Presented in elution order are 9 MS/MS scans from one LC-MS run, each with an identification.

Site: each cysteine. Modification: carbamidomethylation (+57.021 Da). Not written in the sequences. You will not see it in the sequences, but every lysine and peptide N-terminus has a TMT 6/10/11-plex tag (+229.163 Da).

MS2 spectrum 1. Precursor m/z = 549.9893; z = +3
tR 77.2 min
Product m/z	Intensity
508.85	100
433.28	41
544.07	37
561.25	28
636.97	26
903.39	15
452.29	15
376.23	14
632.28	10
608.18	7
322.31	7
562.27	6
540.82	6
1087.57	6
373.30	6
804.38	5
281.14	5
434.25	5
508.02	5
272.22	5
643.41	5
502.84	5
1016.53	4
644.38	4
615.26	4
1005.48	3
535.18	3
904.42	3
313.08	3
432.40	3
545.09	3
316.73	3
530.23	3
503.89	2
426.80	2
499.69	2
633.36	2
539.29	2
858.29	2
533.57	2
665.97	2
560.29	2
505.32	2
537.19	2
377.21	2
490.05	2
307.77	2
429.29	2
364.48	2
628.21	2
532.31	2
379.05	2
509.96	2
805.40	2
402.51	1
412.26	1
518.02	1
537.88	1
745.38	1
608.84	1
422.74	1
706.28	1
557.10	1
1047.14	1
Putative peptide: MQDTVVLAQGK
Match probability: 0.99
Could also be: -
PTMs: only the fixed ones
Backbone bonds with an ion: 6 of 10
Organism: Homo sapiens
Observed mass: 1646.946 Da
Stretches of unproven order: M1-V5
Identified fragments: 281.14 is y3++; 316.73 is y4++; 373.30 is y5++; 376.23 is y1; 377.21 is y1 isotope; 433.28 is y2; 434.25 is y2 isotope; 452.29 is b6++; 508.85 is b7++; 561.25 is y3; 562.27 is y3 isotope; 632.28 is y4; 633.36 is y4 isotope; 636.97 is b10++; 804.38 is b5; 805.40 is b5 isotope; 903.39 is b6; 904.42 is b6 isotope; 1016.53 is b7; 1087.57 is b8

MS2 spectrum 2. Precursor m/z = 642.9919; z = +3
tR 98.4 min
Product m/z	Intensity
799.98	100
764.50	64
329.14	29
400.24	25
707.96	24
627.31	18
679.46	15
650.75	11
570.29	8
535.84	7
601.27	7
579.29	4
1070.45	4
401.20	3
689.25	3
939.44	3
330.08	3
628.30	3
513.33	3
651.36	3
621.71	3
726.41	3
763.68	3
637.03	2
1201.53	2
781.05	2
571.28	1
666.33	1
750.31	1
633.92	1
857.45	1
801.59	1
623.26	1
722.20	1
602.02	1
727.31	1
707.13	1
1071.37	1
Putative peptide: SYVSSGEMMVGGLAPGR
Match probability: 0.99
Could also be: -
PTMs: only the fixed ones
Backbone bonds with an ion: 10 of 16
Organism: Homo sapiens
Observed mass: 1925.954 Da
Stretches of unproven order: S1-V3, S5-E7, P15-R17
Identified fragments: 329.14 is y3; 400.24 is y4; 401.20 is y4 isotope; 513.33 is y5; 535.84 is b8++; 570.29 is y6; 571.28 is y6 isotope; 579.29 is b3; 601.27 is b9++; 627.31 is y7; 628.30 is y7 isotope; 637.03 is prec-H2O+++; 650.75 is b10++; 666.33 is b4; 679.46 is b11++; 707.96 is b12++; 726.41 is y8; 727.31 is y8 isotope; 764.50 is b13++; 799.98 is b14++; 857.45 is y9; 939.44 is b7; 1070.45 is b8; 1071.37 is b8 isotope; 1201.53 is b9

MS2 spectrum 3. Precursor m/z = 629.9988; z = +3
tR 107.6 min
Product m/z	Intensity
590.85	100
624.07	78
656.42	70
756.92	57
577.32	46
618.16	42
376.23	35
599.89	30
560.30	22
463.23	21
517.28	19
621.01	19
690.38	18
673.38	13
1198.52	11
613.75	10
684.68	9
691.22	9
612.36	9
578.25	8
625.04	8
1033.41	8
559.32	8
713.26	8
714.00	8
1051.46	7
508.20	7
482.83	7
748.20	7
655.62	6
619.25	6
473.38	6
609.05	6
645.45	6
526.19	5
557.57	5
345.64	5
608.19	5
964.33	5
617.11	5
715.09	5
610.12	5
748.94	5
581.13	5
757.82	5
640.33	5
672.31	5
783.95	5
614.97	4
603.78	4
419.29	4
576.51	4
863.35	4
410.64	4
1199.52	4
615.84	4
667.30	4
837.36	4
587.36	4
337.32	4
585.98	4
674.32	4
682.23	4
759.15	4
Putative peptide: AGDAFGDTSFLNSK
Match probability: 0.99
Could also be: -
PTMs: only the fixed ones
Backbone bonds with an ion: 7 of 13
Organism: Homo sapiens
Observed mass: 1886.975 Da
Stretches of unproven order: A1-D7
Identified fragments: 345.64 is y4++; 376.23 is y1; 463.23 is y2; 482.83 is b8++; 517.28 is b9-H2O++; 559.32 is y3-H2O; 560.30 is y3-NH3; 577.32 is y3; 578.25 is y3 isotope; 590.85 is b10-H2O++; 599.89 is b10++; 624.07 is prec-H2O+++; 656.42 is b11++; 690.38 is y4; 691.22 is y4 isotope; 713.26 is b12++; 756.92 is b13++; 863.35 is b7; 964.33 is b8; 1033.41 is b9-H2O; 1051.46 is b9; 1198.52 is b10; 1199.52 is b10 isotope

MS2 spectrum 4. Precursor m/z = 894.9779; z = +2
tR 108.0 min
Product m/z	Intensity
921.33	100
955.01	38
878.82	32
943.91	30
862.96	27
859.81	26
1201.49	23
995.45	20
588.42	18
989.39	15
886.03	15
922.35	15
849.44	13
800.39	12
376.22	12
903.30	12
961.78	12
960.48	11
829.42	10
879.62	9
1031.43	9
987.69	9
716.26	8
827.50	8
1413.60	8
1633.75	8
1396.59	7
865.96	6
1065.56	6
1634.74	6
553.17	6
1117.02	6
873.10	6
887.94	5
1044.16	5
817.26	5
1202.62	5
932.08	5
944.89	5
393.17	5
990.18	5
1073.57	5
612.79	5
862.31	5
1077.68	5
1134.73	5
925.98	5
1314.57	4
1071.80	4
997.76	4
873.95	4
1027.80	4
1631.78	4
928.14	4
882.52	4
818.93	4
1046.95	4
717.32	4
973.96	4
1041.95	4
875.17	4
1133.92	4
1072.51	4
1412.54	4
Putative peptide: YCYICPDIVK
Match probability: 0.99
Could also be: -
PTMs: only the fixed ones
Backbone bonds with an ion: 8 of 9
Observed mass: 1787.941 Da
Stretches of unproven order: P6-D7
Identified fragments: 376.22 is y1; 393.17 is b1; 553.17 is b2; 588.42 is y3; 716.26 is b3; 717.32 is b3 isotope; 800.39 is y5; 829.42 is b4; 886.03 is prec-H2O++; 960.48 is y6; 989.39 is b5; 1073.57 is y7; 1201.49 is b7; 1202.62 is b7 isotope; 1314.57 is b8; 1413.60 is b9

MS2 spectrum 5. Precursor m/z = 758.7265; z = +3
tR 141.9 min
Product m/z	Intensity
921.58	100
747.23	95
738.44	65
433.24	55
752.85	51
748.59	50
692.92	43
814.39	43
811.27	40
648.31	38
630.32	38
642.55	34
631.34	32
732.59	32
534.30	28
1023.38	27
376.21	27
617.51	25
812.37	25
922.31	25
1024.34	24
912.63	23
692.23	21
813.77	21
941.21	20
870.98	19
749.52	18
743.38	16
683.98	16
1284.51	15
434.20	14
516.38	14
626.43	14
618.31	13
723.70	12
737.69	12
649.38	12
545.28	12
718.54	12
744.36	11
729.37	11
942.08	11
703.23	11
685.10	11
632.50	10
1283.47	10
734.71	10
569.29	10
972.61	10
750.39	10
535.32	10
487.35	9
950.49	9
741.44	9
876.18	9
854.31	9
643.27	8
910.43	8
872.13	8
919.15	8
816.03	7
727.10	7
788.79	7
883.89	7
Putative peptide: EFTGFPDPYTELNTGK
Match probability: 0.99
Could also be: -
PTMs: only the fixed ones
Backbone bonds with an ion: 8 of 15
Organism: Homo sapiens
Observed mass: 2273.158 Da
Stretches of unproven order: E1-F5, P6-D7, P8-Y9, E11-L12
Identified fragments: 376.21 is y1; 433.24 is y2; 434.20 is y2 isotope; 534.30 is y3; 535.32 is y3 isotope; 626.43 is y9++; 630.32 is y4-H2O; 642.55 is b9++; 648.31 is y4; 649.38 is y4 isotope; 683.98 is y10++ or b10-H2O++; 692.92 is b10++; 732.59 is y11++; 743.38 is y5-H2O; 752.85 is prec-H2O+++; 811.27 is b5; 812.37 is b5 isotope; 814.39 is b12++; 870.98 is b13++; 912.63 is b14-H2O++; 921.58 is b14++; 1023.38 is b7; 1283.47 is b9

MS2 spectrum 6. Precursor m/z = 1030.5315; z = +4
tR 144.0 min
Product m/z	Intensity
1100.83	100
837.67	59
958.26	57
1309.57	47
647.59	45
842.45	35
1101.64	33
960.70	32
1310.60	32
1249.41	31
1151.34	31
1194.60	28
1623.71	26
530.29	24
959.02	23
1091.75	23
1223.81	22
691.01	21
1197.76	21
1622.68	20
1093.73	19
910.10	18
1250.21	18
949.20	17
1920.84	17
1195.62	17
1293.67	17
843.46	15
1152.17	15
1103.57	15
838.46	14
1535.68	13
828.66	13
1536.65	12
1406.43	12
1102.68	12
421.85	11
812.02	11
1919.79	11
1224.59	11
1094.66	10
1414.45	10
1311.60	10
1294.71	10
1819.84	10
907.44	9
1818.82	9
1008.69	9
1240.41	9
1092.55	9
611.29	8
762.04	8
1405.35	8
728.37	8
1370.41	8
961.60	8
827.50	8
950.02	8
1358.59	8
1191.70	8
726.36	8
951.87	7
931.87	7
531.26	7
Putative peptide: AMVADNSLYDPESPVTPSTPGSPPVSPGPLSPGGTPGK
Match probability: 0.90
Could also be: -
PTMs: only the fixed ones
Backbone bonds with an ion: 14 of 37
Organism: Homo sapiens
Observed mass: 4118.097 Da
Stretches of unproven order: A1-V3, A4-Y9, P11-E12, P14-V15, P17-S18, P20-S22, P23-V25, P27-S31, P32-T35, P36-K38
Identified fragments: 421.85 is y7++; 530.29 is y3; 531.26 is b3; 647.59 is y12++; 691.01 is y13++; 728.37 is y6-NH3; 812.02 is b13++; 837.67 is y16++; 842.45 is y7; 843.46 is y7 isotope; 949.20 is y19-H2O++; 958.26 is y19++; 960.70 is b16++; 1008.69 is y20++; 1091.75 is y22-H2O++; 1100.83 is y22++; 1151.34 is y23++ or b20++; 1191.70 is y24-H2O++; 1194.60 is b9; 1195.62 is b9 isotope; 1223.81 is b22++; 1249.41 is y25++; 1293.67 is y12; 1294.71 is y12 isotope; 1309.57 is b10; 1310.60 is b10 isotope; 1370.41 is b25++; 1535.68 is b12; 1536.65 is b12 isotope; 1622.68 is b13; 1818.82 is b15; 1819.84 is b15 isotope; 1919.79 is b16

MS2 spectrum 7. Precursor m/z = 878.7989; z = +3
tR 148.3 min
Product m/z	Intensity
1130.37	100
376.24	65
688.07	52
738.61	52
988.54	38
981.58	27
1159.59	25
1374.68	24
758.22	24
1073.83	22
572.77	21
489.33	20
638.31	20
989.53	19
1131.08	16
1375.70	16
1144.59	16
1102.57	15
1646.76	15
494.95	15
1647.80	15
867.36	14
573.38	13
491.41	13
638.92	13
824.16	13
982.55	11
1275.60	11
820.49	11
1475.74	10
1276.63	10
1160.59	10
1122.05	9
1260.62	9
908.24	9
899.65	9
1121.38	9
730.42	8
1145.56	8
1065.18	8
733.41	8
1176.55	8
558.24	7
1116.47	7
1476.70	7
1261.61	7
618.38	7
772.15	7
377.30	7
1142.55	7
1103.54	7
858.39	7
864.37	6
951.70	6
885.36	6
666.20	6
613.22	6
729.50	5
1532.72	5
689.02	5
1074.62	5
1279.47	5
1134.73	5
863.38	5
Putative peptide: EQAPNLVYMVTGNPASDEIK
Match probability: 0.99
Could also be: -
PTMs: only the fixed ones
Backbone bonds with an ion: 13 of 19
Organism: Homo sapiens
Observed mass: 2633.375 Da
Stretches of unproven order: E1-A3, P4-V7, P14-A15
Identified fragments: 376.24 is y1; 377.30 is y1 isotope; 489.33 is y2; 491.41 is b7++; 494.95 is y7++; 558.24 is b3; 572.77 is b8++; 618.38 is y3; 638.31 is b4-NH3 or b9++; 688.07 is b10++; 729.50 is b11-H2O++; 733.41 is y4; 738.61 is b11++; 820.49 is y5; 824.16 is b13++; 863.38 is b14-H2O++; 864.37 is b6-H2O; 908.24 is b15++; 951.70 is b16++; 981.58 is b7; 982.55 is b7 isotope; 988.54 is y7; 989.53 is y7 isotope; 1073.83 is b18++; 1102.57 is y8; 1103.54 is y8 isotope; 1130.37 is b19++; 1142.55 is y9-NH3; 1144.59 is b8; 1145.56 is b8 isotope; 1159.59 is y9; 1160.59 is y9 isotope; 1260.62 is y10; 1261.61 is y10 isotope; 1275.60 is b9; 1276.63 is b9 isotope; 1374.68 is b10; 1375.70 is b10 isotope; 1475.74 is b11; 1476.70 is b11 isotope; 1532.72 is b12; 1646.76 is b13; 1647.80 is b13 isotope

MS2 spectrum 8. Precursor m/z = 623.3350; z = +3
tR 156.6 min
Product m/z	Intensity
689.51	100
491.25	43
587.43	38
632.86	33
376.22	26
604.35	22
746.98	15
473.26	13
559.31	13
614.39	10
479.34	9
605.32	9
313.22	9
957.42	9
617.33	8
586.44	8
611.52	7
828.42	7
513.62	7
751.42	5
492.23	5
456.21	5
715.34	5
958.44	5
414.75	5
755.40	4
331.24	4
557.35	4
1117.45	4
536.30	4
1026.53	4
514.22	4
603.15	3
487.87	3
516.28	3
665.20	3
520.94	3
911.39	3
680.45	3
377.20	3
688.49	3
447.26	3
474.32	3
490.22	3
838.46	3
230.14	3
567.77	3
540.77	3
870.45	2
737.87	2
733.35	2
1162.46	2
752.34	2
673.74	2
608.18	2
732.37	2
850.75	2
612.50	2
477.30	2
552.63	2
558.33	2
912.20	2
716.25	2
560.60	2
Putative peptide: TPESALECFLDK
Match probability: 0.99
Could also be: -
PTMs: only the fixed ones
Backbone bonds with an ion: 9 of 11
Organism: Homo sapiens
Observed mass: 1866.983 Da
Stretches of unproven order: P2-E3, S4-A5
Identified fragments: 331.24 is b1; 376.22 is y1; 377.20 is y1 isotope; 414.75 is b6++; 456.21 is y5++; 473.26 is y2-H2O; 479.34 is b7++; 491.25 is y2; 492.23 is y2 isotope; 520.94 is y6++; 557.35 is b3; 558.33 is b3 isotope; 559.31 is b8++; 586.44 is y3-H2O; 604.35 is y3; 605.32 is y3 isotope; 632.86 is b9++; 689.51 is b10++; 715.34 is b5; 716.25 is b5 isotope; 746.98 is b11++; 751.42 is y4; 752.34 is y4 isotope; 828.42 is b6; 911.39 is y5; 912.20 is y5 isotope; 957.42 is b7; 958.44 is b7 isotope; 1117.45 is b8

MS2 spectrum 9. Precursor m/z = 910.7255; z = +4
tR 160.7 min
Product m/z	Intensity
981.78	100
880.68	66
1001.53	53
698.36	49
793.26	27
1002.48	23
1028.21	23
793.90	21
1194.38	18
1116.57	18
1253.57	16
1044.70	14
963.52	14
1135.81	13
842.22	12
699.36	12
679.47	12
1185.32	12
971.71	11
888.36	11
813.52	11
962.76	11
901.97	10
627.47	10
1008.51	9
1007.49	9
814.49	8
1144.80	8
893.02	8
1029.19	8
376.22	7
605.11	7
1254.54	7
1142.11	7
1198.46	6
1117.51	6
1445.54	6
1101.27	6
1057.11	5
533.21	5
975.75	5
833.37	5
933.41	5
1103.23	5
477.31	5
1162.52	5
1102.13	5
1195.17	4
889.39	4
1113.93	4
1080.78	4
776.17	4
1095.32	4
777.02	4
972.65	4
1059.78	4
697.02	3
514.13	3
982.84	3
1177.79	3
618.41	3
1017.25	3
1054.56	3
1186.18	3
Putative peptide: QGPGEPPPRPDLDPELYLSVHDPAGALQAAFR
Match probability: 0.99
Could also be: -
PTMs: only the fixed ones
Backbone bonds with an ion: 10 of 31
Organism: Homo sapiens
Observed mass: 3638.873 Da
Stretches of unproven order: Q1-E5, P6-D11, L12-D13, P14-L16, L18-S19, P23-A24, G25-R32
Identified fragments: 376.22 is y3-NH3; 627.47 is y12++; 679.47 is b11++; 698.36 is b5; 699.36 is b5 isotope; 793.26 is b13++; 833.37 is y8; 842.22 is b14++ or b21+++; 880.68 is b22+++; 962.76 is b16++; 981.78 is y27+++; 1001.53 is y10; 1002.48 is y10 isotope; 1028.21 is y19++; 1044.70 is b17++; 1116.57 is y11; 1117.51 is y11 isotope; 1135.81 is b19-H2O++; 1142.11 is y21++; 1144.80 is b19++; 1185.32 is b20-H2O++; 1194.38 is b20++; 1253.57 is y12; 1254.54 is y12 isotope

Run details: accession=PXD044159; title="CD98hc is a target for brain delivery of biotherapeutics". Biological source: Homo sapiens. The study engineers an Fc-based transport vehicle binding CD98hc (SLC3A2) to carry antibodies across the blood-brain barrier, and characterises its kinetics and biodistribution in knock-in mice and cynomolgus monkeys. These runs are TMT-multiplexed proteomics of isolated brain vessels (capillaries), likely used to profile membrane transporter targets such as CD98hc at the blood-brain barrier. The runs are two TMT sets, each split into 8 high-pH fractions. Proteins were digested with trypsin. Run on Orbitrap Fusion, fragmented with CID. Fragments were measured at unit resolution, so match them within 0.5 m/z.